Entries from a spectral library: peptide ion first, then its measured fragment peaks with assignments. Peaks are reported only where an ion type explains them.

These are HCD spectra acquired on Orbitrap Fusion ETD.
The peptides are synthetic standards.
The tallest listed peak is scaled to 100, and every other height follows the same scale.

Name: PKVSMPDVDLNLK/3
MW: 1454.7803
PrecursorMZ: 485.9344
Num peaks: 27
104.053 14 M immonium
129.102 38 y1-H2O
130.086 9 y1-NH3
147.113 21 y1
226.156 20 b2
244.166 8 y4++
260.197 15 y2
312.156 6 int PDV
325.224 10 b3
343.158 19 int DLN
357.211 9 y3-NH3
374.240 20 y3
378.191 33 b7++
412.257 8 b4
427.181 10 int PDVD
446.245 8 int KVSM
448.247 6 y8-H2O++
456.243 8 int DLNL
457.253 77 y8++
525.285 14 b5-H2O
543.295 45 b5
602.351 100 y5
701.420 57 y6
755.374 34 b7
816.445 51 y7
895.486 6 y8-H2O
913.498 42 y8
Chance of being right: 99%

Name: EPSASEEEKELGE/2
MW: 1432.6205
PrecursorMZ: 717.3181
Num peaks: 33
102.055 15 a1
130.049 10 y1-H2O
131.081 18 int SA-CO
148.060 43 y1
159.077 23 int SA
187.071 30 y2-H2O
199.107 21 a2
205.082 100 y2
209.092 36 b2-H2O
217.081 11 int SE
296.124 62 b3-H2O
300.154 10 y3-H2O
318.167 15 y3
346.125 12 int SEE
367.161 51 b4-H2O
516.230 15 y9-H2O++
575.303 31 y5
583.237 12 b6-H2O
652.795 21 y12++
704.347 32 y6
712.284 15 b7-H2O
815.375 16 y7-H2O
833.391 45 y7
834.384 14 y7 13C
841.322 13 b8-H2O
944.429 16 y8-H2O
962.434 37 y8
1031.448 10 y9-H2O
1049.463 70 y9
1098.462 86 b10-H2O
1120.493 14 y10
1207.521 21 y11
1211.545 31 b11-H2O
Chance of being right: 99%